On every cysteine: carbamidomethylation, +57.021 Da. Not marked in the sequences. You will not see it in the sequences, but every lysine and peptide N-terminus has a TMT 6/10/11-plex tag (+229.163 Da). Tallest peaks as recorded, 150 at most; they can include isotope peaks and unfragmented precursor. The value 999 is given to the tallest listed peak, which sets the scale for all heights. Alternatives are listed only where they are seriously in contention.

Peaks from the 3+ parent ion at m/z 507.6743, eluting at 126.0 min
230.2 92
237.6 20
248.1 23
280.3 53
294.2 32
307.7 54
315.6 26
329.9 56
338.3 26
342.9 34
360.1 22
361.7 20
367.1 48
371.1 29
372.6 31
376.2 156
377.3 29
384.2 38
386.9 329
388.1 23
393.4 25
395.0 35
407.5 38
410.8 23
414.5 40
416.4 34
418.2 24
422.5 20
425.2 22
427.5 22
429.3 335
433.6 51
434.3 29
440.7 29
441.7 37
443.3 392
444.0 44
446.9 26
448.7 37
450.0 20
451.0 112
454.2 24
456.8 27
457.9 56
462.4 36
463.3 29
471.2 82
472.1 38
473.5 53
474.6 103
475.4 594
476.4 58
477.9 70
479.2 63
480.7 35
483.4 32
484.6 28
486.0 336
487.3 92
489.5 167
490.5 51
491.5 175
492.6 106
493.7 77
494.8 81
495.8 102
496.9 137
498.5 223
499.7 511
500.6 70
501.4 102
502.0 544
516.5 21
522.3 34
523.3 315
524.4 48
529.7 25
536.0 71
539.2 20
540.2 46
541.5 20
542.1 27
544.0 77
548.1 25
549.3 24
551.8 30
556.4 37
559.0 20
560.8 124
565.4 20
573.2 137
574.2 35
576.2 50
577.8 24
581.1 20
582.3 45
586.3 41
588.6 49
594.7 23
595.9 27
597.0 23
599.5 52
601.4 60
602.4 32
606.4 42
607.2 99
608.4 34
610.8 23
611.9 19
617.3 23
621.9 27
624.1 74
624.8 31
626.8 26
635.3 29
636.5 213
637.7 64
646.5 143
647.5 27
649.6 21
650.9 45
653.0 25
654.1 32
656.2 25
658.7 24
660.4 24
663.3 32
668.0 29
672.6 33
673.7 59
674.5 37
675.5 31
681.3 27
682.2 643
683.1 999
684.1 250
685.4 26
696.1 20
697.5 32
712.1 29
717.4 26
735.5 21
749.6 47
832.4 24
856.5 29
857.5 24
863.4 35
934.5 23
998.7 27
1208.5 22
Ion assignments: y1 +K at 376.2; y2 +F at 523.3; y3 +I at 636.5; y4 +L at 749.6; y5 +N at 863.4; y6 +A at 934.5; b3^2+ +KAN at 386.9; b4^2+ +L at 443.3; b5 +I at 998.7; b5^2+ at 499.7; b6^2+ +F at 573.2; p-18^3+ at 502.0; y1 isotope at 377.3; y2 isotope at 524.4; y3 isotope at 637.7
Top candidate: KANLIFK
How sure: very strong, 98%
Elemental formula: C64[13C]12H128N13[15N]3O15
Precursor mass error: -3.2 ppm
Matched intensity: 24%
Bond coverage: 6 of 6
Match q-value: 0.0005
Neutral mass: 1520.001 Da
Specificity: one end was not made by the enzyme

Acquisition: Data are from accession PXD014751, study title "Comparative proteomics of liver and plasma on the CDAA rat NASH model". The biological material was derived from Rattus norvegicus. Sample details: strain: Han Wistar (RjHan:WI); time: 12 weeks on diet; diet: CDAA and CSAA animals mixed in one TMT plex. The peptides come from proteins digested with trypsin. The peptide ions were fragmented by CID; the mass spectrometer was Orbitrap Fusion Lumos. Fragment masses are of low resolution, good to about 0.5 m/z.